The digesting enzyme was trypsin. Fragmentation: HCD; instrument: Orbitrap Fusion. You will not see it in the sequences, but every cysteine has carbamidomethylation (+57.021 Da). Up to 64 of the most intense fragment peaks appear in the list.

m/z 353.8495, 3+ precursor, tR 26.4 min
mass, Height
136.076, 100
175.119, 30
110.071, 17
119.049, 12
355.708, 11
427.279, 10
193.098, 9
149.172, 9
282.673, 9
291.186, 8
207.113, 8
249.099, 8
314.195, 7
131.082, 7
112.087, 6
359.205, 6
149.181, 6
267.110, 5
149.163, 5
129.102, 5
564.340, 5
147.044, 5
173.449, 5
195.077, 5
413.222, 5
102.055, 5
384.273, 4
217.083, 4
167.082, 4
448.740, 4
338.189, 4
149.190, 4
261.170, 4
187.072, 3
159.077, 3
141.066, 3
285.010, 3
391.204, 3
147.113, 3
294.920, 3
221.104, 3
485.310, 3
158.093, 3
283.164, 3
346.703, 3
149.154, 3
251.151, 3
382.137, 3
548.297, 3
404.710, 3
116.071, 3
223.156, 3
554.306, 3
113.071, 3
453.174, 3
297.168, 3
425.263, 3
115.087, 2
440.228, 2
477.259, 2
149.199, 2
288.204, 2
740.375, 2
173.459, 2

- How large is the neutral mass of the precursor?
  Take the m/z, subtract 1.00728, multiply what remains by 3, and you get 1058.527 Da.

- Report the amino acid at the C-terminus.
  Residue: arginine (R).

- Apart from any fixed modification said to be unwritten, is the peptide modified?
  The answer is no.

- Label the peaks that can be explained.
  175.12 y1 +R; 291.19 y4^2 +HIR; 355.71 y5^2 +E; 413.22 y6^2 +D; 448.74 y7^2 +A; 158.09 y1-NH3; 314.20 y2-NH3; 427.28 y3-NH3; 564.34 y4-NH3; 282.67 y4-NH3^2; 346.70 y5-H2O^2; 404.71 y6-NH3^2; 440.23 y7-NH3^2; 207.11 a2; 159.08 int AD-CO; 187.07 int AD; 223.16 int HI-CO; 249.10 int EH-H2O; 251.15 int HI; 267.11 int EH; 382.14 int DEH; 453.17 int ADEH; 102.06 imm. E; 110.07 imm. H; 112.09 imm. R-NH3; 136.08 imm. Y

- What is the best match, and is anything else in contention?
  - YADEHIRR [confident, 99%]

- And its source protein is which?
  Large ribosomal subunit protein uL6 (rplF, Q8RIH1), residues 164 to 171.

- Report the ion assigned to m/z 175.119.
  That's y1 at m/z 175.119, in other words the last residue (R), charge 1+.

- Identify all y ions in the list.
  y1, y4, y5, y6 and y7.

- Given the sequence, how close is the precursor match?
  The calculated m/z is 353.8492, so the error is +0.9 ppm.